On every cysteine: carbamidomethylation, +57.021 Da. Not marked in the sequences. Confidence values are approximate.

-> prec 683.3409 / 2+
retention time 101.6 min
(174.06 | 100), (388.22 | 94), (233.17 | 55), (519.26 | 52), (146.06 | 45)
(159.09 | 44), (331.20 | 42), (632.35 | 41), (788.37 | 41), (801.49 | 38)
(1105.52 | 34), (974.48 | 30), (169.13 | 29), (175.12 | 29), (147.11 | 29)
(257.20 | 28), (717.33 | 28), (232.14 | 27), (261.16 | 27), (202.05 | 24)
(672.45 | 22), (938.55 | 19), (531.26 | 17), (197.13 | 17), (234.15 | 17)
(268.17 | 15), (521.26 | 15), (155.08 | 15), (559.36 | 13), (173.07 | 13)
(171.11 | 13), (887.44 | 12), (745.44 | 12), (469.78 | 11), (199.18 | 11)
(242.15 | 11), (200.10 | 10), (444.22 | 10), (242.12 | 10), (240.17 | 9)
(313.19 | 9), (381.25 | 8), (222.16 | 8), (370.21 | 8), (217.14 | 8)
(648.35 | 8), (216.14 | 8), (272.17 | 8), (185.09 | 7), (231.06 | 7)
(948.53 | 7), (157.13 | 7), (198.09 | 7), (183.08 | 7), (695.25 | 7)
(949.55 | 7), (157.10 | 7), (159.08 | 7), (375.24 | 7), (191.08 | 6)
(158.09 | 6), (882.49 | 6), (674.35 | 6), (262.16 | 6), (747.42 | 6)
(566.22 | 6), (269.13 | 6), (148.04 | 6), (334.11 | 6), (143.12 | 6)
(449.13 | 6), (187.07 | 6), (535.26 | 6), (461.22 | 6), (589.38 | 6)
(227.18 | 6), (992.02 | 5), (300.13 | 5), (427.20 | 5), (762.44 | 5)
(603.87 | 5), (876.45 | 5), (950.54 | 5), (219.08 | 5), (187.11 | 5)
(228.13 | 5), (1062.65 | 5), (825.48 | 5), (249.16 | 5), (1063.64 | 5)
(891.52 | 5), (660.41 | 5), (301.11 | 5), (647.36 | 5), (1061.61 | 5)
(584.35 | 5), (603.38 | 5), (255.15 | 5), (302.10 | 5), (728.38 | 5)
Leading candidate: FIMSVAWSPDGR (almost certain)
Mods: none; Molecular formula: C62H92N16O17S; Precursor error: +9.2 ppm; Matched intensity: 25%; Bond coverage: 9 of 11; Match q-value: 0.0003; Organism: Bombyx mori; Observed mass: 1364.667 Da; Order not shown by the fragments: F1-I2, P9-D10
Peak annotations: 158.09 = y1-NH3 | 159.09 = W immonium | 175.12 = y1 | 232.14 = y2 | 233.17 = a2 | 261.16 = b2 | 427.20 = y4-NH3 | 444.22 = y4 | 531.26 = y5 | 717.33 = y6 | 788.37 = y7 | 887.44 = y8 | 974.48 = y9 | 1105.52 = y10

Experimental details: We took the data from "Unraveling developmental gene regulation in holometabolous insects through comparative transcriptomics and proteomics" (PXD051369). This one is from Bombyx mori. Conditions of this sample: material: whole animal; time: egg, freshly laid (white); stage: egg. The proteins underwent trypsin digestion. Mass spectrometer Orbitrap Exploris 480, fragmentation HCD.